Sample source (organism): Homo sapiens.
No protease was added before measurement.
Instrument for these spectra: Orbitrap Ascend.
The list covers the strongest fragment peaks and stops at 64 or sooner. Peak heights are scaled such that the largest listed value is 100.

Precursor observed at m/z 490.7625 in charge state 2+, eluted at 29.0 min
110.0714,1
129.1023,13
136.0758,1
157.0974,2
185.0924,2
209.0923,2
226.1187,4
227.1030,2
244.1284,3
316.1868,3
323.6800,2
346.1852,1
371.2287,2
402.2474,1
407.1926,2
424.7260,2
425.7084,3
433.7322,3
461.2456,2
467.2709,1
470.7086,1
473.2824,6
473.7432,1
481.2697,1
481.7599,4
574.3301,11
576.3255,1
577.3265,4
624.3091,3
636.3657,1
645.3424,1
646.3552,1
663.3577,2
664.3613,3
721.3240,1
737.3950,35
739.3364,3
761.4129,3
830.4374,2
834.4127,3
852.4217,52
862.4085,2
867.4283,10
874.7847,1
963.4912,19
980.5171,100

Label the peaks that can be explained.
{"immonium Y": 136.0758, "b2-H2O": 226.1187, "b2-NH3": 227.1030, "b2": 244.1284, "y3": 402.2474, "b3": 407.1926, "y4": 473.2824, "precursor-H2O++": 481.7599, "y5": 574.3301, "y6": 737.3950, "y7-H2O": 834.4127, "y7": 852.4217, "precursor": 980.5171}

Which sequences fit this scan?
1. KDYTANRL (prob. 0.99)